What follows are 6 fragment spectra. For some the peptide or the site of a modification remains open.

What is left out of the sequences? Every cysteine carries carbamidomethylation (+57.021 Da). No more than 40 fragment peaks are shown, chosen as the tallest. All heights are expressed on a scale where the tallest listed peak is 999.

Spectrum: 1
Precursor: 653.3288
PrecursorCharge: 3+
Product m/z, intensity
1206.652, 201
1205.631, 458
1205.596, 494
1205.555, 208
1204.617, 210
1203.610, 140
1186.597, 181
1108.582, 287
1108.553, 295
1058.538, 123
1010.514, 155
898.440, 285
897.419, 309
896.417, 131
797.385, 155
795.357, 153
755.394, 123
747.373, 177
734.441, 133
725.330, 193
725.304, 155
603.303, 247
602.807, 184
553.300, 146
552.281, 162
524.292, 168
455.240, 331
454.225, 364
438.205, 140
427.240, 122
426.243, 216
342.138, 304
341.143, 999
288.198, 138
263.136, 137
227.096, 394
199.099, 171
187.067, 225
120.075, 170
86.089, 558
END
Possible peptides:
#1 QLAGGPCVGGLPPYATFPR, probability 0.45
#2 GHTALHLACRVGAHACAR, probability 0.05
Fragment matches, assuming the first:
524.292  b6
897.419  b10
1010.514  b11
1204.617  b13
1186.597  b13-H2O

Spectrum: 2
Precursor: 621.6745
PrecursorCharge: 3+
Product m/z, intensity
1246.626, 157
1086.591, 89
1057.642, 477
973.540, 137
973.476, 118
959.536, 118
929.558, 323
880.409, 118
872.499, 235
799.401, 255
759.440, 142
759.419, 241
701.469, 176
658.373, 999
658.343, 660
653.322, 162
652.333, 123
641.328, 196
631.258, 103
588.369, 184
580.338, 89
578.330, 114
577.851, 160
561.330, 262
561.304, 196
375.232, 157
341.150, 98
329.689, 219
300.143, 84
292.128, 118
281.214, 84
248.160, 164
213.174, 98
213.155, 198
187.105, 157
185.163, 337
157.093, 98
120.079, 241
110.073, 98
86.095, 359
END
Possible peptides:
#1 IVLYQTDASLTPWTVR, probability 0.90
Calculated mass: 1861.9938 Da
Explained intensity: 40%
Taxon: Homo sapiens
Fragment matches:
375.232  y3
561.304  y4
658.373  y5
329.689  y5 2+
759.419  y6
872.499  y7
959.536  y8
1246.626  y11
641.328  y5-NH3
1086.591  b10-H2O
185.163  a2
86.095  immonium L/I

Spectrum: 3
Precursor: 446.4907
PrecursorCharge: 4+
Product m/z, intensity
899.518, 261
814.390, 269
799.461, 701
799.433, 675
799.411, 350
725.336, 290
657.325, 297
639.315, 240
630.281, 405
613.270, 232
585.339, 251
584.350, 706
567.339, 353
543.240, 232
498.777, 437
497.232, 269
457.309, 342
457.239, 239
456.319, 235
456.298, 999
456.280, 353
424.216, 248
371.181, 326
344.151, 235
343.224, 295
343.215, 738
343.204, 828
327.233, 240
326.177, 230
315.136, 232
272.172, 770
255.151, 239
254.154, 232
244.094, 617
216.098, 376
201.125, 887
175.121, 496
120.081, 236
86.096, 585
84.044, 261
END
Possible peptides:
#1 DLDQASLAAVSQQLAPR, probability 0.99
Calculated mass: 1781.9272 Da
Explained intensity: 56%
Taxon: Homo sapiens
Fragment matches:
175.121  y1
272.172  y2
343.204  y3
456.298  y4
584.350  y5
799.433  y7
344.151  b3
543.240  b5
630.281  b6
814.390  b8
326.177  y3-NH3
725.336  b7-H2O
201.125  a2
216.098  internal SQ
244.094  internal DQ
457.239  internal SQQL
84.044  immonium Q-NH3
86.096  immonium L/I

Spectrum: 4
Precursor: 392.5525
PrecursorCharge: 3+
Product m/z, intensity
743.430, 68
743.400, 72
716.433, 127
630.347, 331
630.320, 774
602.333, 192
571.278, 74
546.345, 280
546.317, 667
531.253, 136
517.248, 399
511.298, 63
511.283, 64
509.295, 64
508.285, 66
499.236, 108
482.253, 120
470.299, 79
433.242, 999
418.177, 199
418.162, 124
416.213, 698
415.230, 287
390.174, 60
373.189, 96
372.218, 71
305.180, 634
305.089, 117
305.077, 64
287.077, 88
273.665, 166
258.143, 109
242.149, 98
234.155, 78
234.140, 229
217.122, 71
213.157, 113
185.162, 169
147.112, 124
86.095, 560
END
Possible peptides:
#1 LVCSGLLQASK, probability 0.99
Calculated mass: 1174.6380 Da
Explained intensity: 79%
Taxon: Homo sapiens
Fragment matches:
147.112  y1
234.140  y2
305.180  y3
433.242  y4
217.122  y4 2+
546.317  y5
273.665  y5 2+
716.433  y7
482.253  y9 2+
213.157  b2
373.189  b3
517.248  b5
630.320  b6
743.400  b7
415.230  y4-H2O
416.213  y4-NH3
499.236  b5-H2O
185.162  a2
602.333  a6
242.149  internal LQ
258.143  internal SGL
287.077  internal CSG-H2O
305.089  internal CSG
86.095  immonium L/I

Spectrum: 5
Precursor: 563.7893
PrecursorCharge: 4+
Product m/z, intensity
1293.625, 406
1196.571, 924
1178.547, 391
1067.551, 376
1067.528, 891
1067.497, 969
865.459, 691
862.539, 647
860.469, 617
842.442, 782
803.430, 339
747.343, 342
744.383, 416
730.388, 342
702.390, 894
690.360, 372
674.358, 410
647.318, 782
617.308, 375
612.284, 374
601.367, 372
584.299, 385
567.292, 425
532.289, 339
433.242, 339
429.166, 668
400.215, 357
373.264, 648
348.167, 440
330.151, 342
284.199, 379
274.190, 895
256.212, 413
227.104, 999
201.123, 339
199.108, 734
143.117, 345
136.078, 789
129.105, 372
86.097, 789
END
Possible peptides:
#1 VSVNPSYLVPESDYTNNVVR, probability 0.90
Calculated mass: 2251.1121 Da
Explained intensity: 62%
Taxon: Homo sapiens
Fragment matches:
274.190  y2
373.264  y3
702.390  y6
865.459  y7
1067.497  y9
1196.571  y10
1293.625  y11
647.318  y11 2+
400.215  b4
584.299  b6
860.469  b8
1178.547  y10-H2O
744.383  y13-H2O 2+
567.292  b6-NH3
842.442  b8-H2O
199.108  internal PE-CO
227.104  internal PE
429.166  internal PESD
86.097  immonium L/I
136.078  immonium Y

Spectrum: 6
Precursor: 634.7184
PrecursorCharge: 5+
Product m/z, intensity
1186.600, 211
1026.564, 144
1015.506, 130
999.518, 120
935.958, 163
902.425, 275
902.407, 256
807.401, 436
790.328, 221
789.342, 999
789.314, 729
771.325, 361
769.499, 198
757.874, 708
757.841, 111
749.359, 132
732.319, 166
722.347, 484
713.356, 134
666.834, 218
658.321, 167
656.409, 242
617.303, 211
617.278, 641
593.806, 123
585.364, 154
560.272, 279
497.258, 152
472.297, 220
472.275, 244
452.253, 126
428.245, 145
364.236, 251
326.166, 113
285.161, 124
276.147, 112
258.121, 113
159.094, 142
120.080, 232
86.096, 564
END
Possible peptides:
#1 LLHSPHQNVCEQAVWALGNIIGDGPQCR, probability 0.99
Calculated mass: 3168.5346 Da
Explained intensity: 62%
Taxon: Homo sapiens
Fragment matches:
560.272  y4
617.278  y5
732.319  y6
789.342  y7
902.407  y8
1015.506  y9
364.236  b3
1026.564  b9
1186.600  b10
593.806  b10 2+
658.321  b11 2+
722.347  b12 2+
757.874  b13 2+
807.401  b14 2+
935.958  b16 2+
771.325  y7-H2O
713.356  b12-H2O 2+
749.359  b13-NH3 2+
86.096  immonium L/I
159.094  immonium W

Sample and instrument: The sample material stems from Homo sapiens. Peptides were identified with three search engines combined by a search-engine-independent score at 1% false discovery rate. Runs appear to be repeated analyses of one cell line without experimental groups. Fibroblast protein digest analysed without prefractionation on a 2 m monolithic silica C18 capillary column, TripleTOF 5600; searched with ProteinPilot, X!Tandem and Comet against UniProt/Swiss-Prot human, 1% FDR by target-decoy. For digestion, trypsin was used. The measurements were made on TripleTOF 5600.